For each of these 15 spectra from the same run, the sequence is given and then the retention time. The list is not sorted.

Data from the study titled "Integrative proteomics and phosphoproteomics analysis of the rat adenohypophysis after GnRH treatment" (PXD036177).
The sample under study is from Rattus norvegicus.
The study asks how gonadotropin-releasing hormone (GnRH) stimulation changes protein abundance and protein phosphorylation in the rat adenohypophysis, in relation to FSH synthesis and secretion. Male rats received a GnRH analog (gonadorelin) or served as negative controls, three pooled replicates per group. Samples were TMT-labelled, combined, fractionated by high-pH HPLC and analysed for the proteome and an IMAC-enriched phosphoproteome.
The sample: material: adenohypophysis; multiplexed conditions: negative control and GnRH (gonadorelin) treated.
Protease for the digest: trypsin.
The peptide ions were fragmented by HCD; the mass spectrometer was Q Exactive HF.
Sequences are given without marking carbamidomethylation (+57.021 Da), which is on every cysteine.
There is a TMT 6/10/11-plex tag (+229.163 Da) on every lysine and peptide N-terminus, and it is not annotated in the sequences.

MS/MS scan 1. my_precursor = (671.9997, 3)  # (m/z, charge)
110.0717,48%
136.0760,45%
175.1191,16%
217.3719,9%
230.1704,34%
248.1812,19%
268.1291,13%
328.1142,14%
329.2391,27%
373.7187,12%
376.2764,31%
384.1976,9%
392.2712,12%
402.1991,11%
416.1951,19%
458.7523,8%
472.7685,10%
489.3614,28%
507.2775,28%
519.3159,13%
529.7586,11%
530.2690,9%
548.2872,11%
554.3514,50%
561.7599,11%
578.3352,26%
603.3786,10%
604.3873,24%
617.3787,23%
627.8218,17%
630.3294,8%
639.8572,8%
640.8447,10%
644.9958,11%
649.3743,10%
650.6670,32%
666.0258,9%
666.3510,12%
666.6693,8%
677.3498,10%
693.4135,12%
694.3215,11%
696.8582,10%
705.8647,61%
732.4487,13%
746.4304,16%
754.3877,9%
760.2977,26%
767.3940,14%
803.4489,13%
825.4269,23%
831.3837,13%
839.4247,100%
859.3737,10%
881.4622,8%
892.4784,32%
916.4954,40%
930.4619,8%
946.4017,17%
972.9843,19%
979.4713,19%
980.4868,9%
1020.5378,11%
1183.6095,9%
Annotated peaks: y1 +K 376.2764, y2 +L 489.3614, y3 +D 604.3873, y4 +Q 732.4487, y5 +C 892.4784, y6 +Q 1020.5378, y7 +Y 1183.6095, b4 694.3215, b5 +H 831.3837, b5^2 416.1951, b7^2 +YQ 561.7599, b4-CH4SO 630.3294, b5-CH4SO 767.3940, prec-CH4SO^3 650.6670, H immonium 110.0717, Y immonium 136.0760, tag ion 230.1704
Possible identities:
* M(ox)ETSHYQCQDLK - 99%
Elution time: 18.9 minutes

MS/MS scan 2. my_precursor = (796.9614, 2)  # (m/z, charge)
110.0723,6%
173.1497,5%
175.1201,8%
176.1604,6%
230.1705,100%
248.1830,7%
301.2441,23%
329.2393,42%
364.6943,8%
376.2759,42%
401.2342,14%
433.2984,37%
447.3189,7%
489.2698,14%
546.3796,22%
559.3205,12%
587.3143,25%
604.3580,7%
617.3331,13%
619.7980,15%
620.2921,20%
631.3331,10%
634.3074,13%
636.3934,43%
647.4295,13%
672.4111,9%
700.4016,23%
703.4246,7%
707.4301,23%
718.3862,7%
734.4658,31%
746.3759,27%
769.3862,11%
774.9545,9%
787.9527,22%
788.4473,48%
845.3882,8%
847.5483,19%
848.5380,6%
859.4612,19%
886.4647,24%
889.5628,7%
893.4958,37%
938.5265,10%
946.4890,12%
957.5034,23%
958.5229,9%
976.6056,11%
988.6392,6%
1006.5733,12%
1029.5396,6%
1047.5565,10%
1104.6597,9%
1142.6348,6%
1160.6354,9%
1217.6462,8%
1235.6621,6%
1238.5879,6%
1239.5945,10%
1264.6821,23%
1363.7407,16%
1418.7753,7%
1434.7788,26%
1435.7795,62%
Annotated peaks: y1 +K 376.2759, y2 +G 433.2984, y3 +L 546.3796, y4 +T 647.4295, y5 +S 734.4658, y6 +L 847.5483, y7 +E 976.6056, y8 +Q 1104.6597, y9 +C 1264.6821, b1 +V 329.2393, b2 +C 489.2698, b3 +Q 617.3331, b4 +E 746.3759, b5 +L 859.4612, b6 +S 946.4890, b8 +TL 1160.6354, b9 +G 1217.6462, b7-H2O 1029.5396, a1 301.2441, prec-H2O^2 787.9527, prec-NH3^2 788.4473, tag ion 230.1705
Possible identities:
* VCQELSTLGK - 99%
Elution time: 39.8 minutes

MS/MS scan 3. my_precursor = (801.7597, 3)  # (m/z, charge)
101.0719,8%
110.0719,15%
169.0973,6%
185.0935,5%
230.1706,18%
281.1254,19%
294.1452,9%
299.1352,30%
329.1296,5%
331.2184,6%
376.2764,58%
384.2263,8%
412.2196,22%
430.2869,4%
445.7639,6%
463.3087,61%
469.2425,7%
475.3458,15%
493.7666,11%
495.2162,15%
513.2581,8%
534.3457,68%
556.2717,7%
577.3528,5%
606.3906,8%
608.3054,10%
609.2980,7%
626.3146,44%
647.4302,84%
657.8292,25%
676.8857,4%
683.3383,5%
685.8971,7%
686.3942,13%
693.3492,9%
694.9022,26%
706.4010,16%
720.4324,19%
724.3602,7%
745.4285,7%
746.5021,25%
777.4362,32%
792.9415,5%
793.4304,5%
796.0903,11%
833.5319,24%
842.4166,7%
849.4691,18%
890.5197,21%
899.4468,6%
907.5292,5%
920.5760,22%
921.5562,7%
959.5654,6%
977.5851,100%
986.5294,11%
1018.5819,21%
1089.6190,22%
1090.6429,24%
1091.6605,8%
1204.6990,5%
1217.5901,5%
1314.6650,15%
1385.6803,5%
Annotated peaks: y1 +K 376.2764, y2 +V 475.3458, y3 +M 606.3906, y4 +N 720.4324, y5 +E 849.4691, y6 +H 986.5294, y6^2 493.7666, y8 +AC 1217.5901, y8^2 609.2980, y9 +P 1314.6650, y9^2 657.8292, y10 +A 1385.6803, y10^2 693.3492, b1 +T 331.2184, b2 +V 430.2869, b3 +F 577.3528, b4 +E 706.4010, b5 +A 777.4362, b6 +L 890.5197, b7 +Q 1018.5819, b8 +A 1089.6190, b13^2 842.4166, b14^2 +N 899.4468, prec-NH3^3 796.0903, PAC internal 329.1296, ALQA internal 384.2263, Q immonium 101.0719, H immonium 110.0719, tag ion 230.1706
Possible identities:
* TVFEALQAPACHENMVK - 99%
Elution time: 44.1 minutes

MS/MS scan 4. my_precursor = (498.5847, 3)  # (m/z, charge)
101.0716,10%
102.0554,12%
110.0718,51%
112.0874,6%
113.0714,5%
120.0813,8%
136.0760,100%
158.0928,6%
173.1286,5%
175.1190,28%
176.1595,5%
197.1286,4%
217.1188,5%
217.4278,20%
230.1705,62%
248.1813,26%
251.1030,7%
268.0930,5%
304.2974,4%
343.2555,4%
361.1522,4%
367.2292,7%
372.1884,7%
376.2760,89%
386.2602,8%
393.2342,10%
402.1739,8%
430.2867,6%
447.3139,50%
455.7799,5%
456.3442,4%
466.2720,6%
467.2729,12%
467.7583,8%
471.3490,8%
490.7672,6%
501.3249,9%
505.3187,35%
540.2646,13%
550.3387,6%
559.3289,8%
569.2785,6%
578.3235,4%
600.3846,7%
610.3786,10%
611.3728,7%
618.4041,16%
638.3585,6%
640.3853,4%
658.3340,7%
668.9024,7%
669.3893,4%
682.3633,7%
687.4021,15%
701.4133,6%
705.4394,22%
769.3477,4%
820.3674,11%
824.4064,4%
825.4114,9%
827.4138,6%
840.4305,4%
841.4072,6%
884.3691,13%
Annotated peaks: y1 +K 376.2760, y2 +A 447.3139, y3 +Y 610.3786, b1 +Y 393.2342, b2 +M(ox) 540.2646, b4 +DN 769.3477, b5 +D 884.3691, y2-NH3 430.2867, b5-CH4SO 820.3674, Y immonium 136.0760, tag ion 230.1705
Possible identities:
* YM(ox)DNDYAK - 99%
Elution time: 21.8 minutes

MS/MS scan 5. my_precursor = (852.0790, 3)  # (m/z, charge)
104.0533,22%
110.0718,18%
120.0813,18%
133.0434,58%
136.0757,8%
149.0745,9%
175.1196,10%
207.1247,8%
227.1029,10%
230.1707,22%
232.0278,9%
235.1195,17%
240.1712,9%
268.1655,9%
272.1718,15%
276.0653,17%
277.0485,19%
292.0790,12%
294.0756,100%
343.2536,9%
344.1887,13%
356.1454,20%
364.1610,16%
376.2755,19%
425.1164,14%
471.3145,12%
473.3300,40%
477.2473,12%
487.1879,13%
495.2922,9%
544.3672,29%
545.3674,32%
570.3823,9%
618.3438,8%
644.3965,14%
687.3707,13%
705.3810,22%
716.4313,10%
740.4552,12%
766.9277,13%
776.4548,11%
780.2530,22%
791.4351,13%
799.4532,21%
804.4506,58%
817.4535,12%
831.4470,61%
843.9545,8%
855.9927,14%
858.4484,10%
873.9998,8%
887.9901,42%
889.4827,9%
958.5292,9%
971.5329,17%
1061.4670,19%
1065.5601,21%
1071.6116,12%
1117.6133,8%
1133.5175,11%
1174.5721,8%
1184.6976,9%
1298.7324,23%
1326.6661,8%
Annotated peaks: y2 +CD 294.0756, y3 +M 425.1164, y6 +PEE 780.2530, b1 +L 343.2536, b2 +Q 471.3145, b3 +M(ox) 618.3438, b4 +S 705.3810, b5 +V 804.4506, b7 +PG 958.5292, b8 +I 1071.6116, b9 +L 1184.6976, b10 +N 1298.7324, b12^2 +PH 766.9277, b13^2 +E 831.4470, b14^2 +I 887.9901, b17^2 +PEE 1065.5601, y2-H2O 276.0653, b4-H2O 687.3707, b5-CH4SO 740.4552, a5 776.4548, PH-CO internal 207.1247, PE internal 227.1029, PH internal 235.1195, PGI internal 268.1655, MC internal 292.0790, PEE internal 356.1454, PHE internal 364.1610, PHEI internal 477.2473, PEEM internal 487.1879, PGILN internal 495.2922, M immonium 104.0533, H immonium 110.0718, C(cam) immonium 133.0434, tag ion 230.1707
Possible identities:
* LQM(ox)SVPGILNPHEIPEEMCD - 99%
Elution time: 47.6 minutes

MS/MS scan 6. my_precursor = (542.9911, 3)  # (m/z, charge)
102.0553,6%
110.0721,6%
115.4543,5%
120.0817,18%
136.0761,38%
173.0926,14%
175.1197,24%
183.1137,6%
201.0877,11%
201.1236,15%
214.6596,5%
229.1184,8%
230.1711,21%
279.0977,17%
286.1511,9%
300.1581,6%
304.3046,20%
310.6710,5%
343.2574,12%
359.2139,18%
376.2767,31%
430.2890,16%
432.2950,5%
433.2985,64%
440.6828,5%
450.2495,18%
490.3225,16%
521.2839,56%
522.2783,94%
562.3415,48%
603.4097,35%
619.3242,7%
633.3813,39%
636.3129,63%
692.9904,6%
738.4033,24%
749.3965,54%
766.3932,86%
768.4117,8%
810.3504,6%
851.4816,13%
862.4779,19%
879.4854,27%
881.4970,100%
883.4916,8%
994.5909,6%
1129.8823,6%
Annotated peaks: y1 +K 376.2767, y2 +G 433.2985, y3 +E 562.3415, y4 +A 633.3813, b1 +L 343.2574, b2 +F 490.3225, b3 +L 603.4097, b5 +YD 881.4970, b6 +I 994.5909, DIA internal 300.1581, E immonium 102.0553, F immonium 120.0817, Y immonium 136.0761, tag ion 230.1711
Possible identities:
* LFLYDIAEGK - 99%
Elution time: 50.7 minutes

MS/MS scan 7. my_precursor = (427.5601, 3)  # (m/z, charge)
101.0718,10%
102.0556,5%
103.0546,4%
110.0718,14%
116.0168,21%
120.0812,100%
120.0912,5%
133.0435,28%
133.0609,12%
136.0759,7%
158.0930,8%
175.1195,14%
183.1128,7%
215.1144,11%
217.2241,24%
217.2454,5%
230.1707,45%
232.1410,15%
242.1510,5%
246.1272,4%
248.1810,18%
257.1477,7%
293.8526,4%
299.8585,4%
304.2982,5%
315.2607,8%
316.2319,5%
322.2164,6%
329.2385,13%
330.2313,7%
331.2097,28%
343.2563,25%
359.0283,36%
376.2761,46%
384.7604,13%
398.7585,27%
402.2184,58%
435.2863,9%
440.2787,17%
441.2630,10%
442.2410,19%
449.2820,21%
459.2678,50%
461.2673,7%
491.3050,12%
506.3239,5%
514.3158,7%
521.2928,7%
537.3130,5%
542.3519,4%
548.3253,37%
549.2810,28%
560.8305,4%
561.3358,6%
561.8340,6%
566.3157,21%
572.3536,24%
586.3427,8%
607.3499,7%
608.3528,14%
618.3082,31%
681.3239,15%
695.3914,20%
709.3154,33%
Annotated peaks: y1 +R 175.1195, y2 +G 232.1410, y3 +V 331.2097, y4 +Q 459.2678, y5 +I 572.3536, b2 +GD 402.2184, b3 +F 549.2810, b4 +C 709.3154, y1-NH3 158.0930, y2-NH3 215.1144, y4-NH3 442.2410, a3 521.2928, a4 681.3239, Q immonium 101.0718, F immonium 120.0812, C(cam) immonium 133.0435, tag ion 230.1707
Possible identities:
* GDFCIQVGR - 99%
Elution time: 33.8 minutes

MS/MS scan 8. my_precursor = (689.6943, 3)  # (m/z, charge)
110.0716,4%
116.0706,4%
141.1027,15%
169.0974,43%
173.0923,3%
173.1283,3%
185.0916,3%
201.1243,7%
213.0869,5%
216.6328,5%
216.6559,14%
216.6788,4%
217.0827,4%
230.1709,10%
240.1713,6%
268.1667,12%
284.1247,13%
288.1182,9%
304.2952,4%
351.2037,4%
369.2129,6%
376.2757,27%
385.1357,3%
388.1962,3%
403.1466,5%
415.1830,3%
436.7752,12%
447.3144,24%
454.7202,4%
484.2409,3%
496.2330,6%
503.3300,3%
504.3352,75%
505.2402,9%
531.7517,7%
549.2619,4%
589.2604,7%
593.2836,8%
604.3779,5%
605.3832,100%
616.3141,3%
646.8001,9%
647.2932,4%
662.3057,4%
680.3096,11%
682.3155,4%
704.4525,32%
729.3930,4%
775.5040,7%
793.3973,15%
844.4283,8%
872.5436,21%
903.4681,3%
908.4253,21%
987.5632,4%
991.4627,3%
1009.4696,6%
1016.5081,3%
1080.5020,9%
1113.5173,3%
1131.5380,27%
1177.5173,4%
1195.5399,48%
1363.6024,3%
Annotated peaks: y1 +K 376.2757, y2 +A 447.3144, y3 +G 504.3352, y4 +T 605.3832, y5 +V 704.4525, y7 +PA 872.5436, y7^2 436.7752, y8 +D 987.5632, b3 +M(ox)SE 593.2836, b4 +S 680.3096, b5 +L 793.3973, b6 +D 908.4253, b7 +T 1009.4696, b8 +A 1080.5020, b9 +D 1195.5399, y13-NH3^2 729.3930, b4-CH4SO 616.3141, b4-H2O 662.3057, b6-CH4SO 844.4283, b7-H2O 991.4627, b8-CH4SO 1016.5081, b9-CH4SO 1131.5380, b9-H2O 1177.5173, PA-CO internal 141.1027, PA internal 169.0974, TA internal 173.0923, SL-CO internal 173.1283, DP-CO internal 185.0916, SL internal 201.1243, DP internal 213.0869, SE internal 217.0827, PAV internal 268.1667, ADP internal 284.1247, DTA internal 288.1182, PAVT internal 369.2129, DTAD internal 403.1466, tag ion 230.1709
Possible identities:
* M(ox)SESLDTADPAVTGAK - 99%
Elution time: 29.9 minutes

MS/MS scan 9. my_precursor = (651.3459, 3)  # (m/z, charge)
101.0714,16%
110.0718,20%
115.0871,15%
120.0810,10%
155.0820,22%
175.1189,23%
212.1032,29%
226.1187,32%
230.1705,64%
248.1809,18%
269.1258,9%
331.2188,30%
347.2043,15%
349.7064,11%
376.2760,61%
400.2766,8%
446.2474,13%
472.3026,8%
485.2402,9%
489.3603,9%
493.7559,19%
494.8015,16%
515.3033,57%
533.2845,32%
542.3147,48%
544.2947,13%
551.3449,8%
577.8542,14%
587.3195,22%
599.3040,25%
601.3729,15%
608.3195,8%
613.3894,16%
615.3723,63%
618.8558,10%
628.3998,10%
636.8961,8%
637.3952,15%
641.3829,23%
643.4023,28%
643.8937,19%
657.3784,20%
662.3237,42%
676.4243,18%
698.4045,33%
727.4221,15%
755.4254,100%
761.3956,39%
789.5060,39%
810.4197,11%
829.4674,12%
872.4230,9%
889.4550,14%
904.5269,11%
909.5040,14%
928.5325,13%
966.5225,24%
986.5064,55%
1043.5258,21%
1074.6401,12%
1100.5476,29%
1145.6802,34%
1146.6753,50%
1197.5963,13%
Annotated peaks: y1 +R 175.1189, y3 +TA 347.2043, y4 +W 533.2845, y5 +E 662.3237, y6 +V 761.3956, y7 +Q 889.4550, y8 +P 986.5064, y8^2 493.7559, y9 +G 1043.5258, y10 +G 1100.5476, y11 +P 1197.5963, y11^2 599.3040, b1 +T 331.2188, b3 +PN 542.3147, b4 +V 641.3829, b5 +G 698.4045, b6 +G 755.4254, b8 +PG 909.5040, b9 +G 966.5225, y7-NH3 872.4230, y8-NH3^2 485.2402, a2 400.2766, a4 613.3894, GP internal 155.0820, PN internal 212.1032, PQ internal 226.1187, GGPG internal 269.1258, Q immonium 101.0714, tag ion 230.1705
Possible identities:
* TPNVGGPGGPQVEWTAR - 99%
Elution time: 35.4 minutes

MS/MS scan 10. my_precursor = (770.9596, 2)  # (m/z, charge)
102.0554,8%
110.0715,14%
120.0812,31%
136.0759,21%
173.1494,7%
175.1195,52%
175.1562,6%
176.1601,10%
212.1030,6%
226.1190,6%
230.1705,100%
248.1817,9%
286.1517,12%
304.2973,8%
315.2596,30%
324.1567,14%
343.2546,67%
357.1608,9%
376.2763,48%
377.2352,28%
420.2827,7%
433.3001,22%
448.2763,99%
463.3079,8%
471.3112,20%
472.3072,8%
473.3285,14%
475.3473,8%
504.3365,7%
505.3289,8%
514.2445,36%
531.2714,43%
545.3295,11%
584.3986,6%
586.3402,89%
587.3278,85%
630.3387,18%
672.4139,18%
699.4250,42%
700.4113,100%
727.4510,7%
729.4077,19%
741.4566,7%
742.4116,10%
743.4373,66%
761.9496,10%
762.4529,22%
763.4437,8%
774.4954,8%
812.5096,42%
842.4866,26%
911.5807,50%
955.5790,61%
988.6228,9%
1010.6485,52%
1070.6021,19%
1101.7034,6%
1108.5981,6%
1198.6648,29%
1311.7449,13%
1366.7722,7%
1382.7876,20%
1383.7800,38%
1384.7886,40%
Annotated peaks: y1 +R 175.1195, y4 +PMQ 531.2714, y5 +V 630.3387, y6 +V 729.4077, y7 +L 842.4866, y8 +L 955.5790, y9 +D 1070.6021, y10 +Q 1198.6648, b1 +L 343.2546, b2 +Q 471.3112, b3 +D 586.3402, b4 +L 699.4250, b5 +L 812.5096, b6 +V 911.5807, b7 +V 1010.6485, y2-NH3 286.1517, y4-NH3 514.2445, a1 315.2596, prec-H2O^2 761.9496, prec-NH3^2 762.4529, PMQ internal 357.1608, tag ion 230.1705
Possible identities:
* LQDLLVVPMQR - 99%
Elution time: 49.8 minutes

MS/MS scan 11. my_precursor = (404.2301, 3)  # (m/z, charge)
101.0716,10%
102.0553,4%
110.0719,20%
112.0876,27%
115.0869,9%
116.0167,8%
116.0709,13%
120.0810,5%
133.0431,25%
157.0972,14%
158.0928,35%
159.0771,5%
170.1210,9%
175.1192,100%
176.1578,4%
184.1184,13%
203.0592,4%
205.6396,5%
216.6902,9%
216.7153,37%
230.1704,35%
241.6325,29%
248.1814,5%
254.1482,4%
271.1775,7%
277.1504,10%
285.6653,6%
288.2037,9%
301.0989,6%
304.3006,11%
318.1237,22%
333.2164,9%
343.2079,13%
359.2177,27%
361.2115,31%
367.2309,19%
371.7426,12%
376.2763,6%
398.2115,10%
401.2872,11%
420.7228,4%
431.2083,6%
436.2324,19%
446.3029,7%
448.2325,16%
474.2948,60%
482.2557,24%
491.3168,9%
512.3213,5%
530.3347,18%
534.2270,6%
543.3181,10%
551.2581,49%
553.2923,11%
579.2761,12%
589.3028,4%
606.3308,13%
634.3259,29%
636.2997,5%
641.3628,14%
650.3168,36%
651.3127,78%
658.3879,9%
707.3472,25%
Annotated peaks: y1 +R 175.1192, y2 +L 288.2037, y3 +I 401.2872, y4 +E 530.3347, y5 +Q 658.3879, b1 +H 367.2309, b1^2 184.1184, b2 +D 482.2557, b2^2 241.6325, b3 +A 553.2923, b3^2 277.1504, y1-NH3 158.0928, y2-NH3 271.1775, y4-H2O 512.3213, y5-NH3 641.3628, Q immonium 101.0716, E immonium 102.0553, H immonium 110.0719, R-NH3 immonium 112.0876, tag ion 230.1704
Possible identities:
* HDAQEILR - 99%
Elution time: 17.6 minutes

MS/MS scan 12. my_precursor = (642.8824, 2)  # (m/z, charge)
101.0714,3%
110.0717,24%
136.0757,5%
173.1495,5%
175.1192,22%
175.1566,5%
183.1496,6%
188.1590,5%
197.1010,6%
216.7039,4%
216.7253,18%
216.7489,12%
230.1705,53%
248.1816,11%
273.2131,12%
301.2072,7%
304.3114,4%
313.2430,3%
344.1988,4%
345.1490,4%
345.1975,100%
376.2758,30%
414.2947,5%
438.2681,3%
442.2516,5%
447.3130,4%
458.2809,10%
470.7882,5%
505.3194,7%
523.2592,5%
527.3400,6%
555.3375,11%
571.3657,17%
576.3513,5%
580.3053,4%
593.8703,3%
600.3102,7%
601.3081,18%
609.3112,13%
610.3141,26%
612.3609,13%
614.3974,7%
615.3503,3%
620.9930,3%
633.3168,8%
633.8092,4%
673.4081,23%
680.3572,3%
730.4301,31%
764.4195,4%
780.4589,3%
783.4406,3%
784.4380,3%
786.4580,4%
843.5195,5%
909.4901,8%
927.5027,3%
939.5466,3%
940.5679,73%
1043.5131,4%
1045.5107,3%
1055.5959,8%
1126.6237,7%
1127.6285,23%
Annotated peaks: y1 +K 376.2758, y2 +E 505.3194, y3 +A 576.3513, y4 +P 673.4081, y5 +G 730.4301, y6 +L 843.5195, y7 +P 940.5679, y7^2 470.7882, b1 +D 345.1975, b2 +P 442.2516, b3 +L 555.3375, b4 +G 612.3609, b7 +PAE 909.4901, a3 527.3400, tag ion 230.1705
Possible identities:
* DPLGPAEK - 99%
Elution time: 27.5 minutes

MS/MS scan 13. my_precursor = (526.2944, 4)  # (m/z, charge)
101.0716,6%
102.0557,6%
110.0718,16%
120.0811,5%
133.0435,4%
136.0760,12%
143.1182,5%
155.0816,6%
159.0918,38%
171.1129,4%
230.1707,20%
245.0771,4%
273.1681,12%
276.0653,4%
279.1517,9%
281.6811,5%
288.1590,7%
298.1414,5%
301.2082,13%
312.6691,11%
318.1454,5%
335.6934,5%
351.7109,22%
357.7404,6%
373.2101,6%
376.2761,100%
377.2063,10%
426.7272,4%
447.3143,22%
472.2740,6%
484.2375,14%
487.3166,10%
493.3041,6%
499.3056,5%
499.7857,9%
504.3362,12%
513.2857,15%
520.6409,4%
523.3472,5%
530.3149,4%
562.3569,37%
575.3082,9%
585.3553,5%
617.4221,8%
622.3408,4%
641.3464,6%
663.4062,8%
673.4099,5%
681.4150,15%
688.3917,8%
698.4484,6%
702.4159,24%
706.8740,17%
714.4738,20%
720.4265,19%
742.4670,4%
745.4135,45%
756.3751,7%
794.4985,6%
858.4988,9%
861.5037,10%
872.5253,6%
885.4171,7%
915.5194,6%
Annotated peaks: y1 +K 376.2761, y2 +Q 504.3362, b2 +QN 472.2740, b3 +I 585.3553, b4 +L 698.4484, b5 +Y 861.5037, b6^2 +H 499.7857, b10^2 706.8740, b4-NH3 681.4150, Q immonium 101.0716, E immonium 102.0557, H immonium 110.0718, Y immonium 136.0760, W immonium 159.0918, tag ion 230.1707
Possible identities:
* QNILYHLGEDWQK - 99%
Elution time: 45.6 minutes

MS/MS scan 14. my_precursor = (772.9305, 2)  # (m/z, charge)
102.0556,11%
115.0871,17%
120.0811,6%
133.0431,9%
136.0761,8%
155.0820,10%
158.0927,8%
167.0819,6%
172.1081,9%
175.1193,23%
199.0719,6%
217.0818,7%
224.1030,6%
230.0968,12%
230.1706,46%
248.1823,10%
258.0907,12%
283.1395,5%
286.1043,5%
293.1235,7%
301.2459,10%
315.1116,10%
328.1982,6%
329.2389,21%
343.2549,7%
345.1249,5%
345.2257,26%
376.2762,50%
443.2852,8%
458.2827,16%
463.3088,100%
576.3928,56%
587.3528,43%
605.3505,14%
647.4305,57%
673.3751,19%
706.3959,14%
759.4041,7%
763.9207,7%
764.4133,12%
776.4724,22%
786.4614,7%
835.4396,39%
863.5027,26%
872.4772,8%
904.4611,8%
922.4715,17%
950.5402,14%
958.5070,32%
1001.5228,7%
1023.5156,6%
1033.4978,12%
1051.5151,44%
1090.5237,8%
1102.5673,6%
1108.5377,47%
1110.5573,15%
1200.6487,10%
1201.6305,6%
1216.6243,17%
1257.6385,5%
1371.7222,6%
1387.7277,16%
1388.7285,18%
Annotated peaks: y1 +R 175.1193, y3 +GL 345.2257, y5 +LE 587.3528, y7 +GD 759.4041, y8 +I 872.4772, y9 +E 1001.5228, y10 +T 1102.5673, y11 +N 1216.6243, b1 +V 329.2389, b2 +N 443.2852, b4 +TE 673.3751, b5 +I 786.4614, b7 +GD 958.5070, b9 +LE 1200.6487, b10 +G 1257.6385, y1-NH3 158.0927, y3-NH3 328.1982, a1 301.2459, prec-H2O^2 763.9207, prec-NH3^2 764.4133, E immonium 102.0556, tag ion 230.1706
Possible identities:
* VNTEIGDLEGLR - 99%
Apparently also in the isolation window: LDFTESEGPCSSEALSK/3 at m/z 772.39, with y1 376.2762, b2 458.2827, y2 463.3088, y3 576.3928, b3 605.3505, y4 647.4305, b4 706.3959, y5 776.4724, b5 835.4396, y6 863.5027, b6 922.4715, y7 950.5402, b7 1051.5151, b8 1108.5377
Elution time: 43.6 minutes

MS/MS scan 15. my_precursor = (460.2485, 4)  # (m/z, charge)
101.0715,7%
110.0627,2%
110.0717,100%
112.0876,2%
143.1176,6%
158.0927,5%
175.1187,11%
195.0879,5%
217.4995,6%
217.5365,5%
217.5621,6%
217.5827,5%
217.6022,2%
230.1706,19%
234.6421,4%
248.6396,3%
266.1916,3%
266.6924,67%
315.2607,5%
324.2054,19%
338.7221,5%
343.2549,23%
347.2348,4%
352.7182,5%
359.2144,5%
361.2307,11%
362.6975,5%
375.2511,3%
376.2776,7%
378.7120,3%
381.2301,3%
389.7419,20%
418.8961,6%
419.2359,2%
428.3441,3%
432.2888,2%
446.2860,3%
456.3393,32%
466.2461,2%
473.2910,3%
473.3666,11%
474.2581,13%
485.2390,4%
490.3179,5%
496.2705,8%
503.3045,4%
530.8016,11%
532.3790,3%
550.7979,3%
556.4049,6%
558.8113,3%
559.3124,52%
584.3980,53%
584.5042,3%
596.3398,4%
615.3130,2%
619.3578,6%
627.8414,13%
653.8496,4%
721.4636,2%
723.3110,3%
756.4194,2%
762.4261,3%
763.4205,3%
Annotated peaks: y1 +K 376.2776, y2 +N 490.3179, y3 +E 619.3578, y4 +H 756.4194, y4^2 378.7120, y8^2 615.3130, b1 +E 359.2144, b2 +H 496.2705, b2^2 248.6396, b4^2 +LD 362.6975, b6^2 +MN 485.2390, y2-NH3 473.2910, H immonium 110.0717, tag ion 230.1706
Possible identities:
* EHLDMNLHENK - 99%
Elution time: 23.7 minutes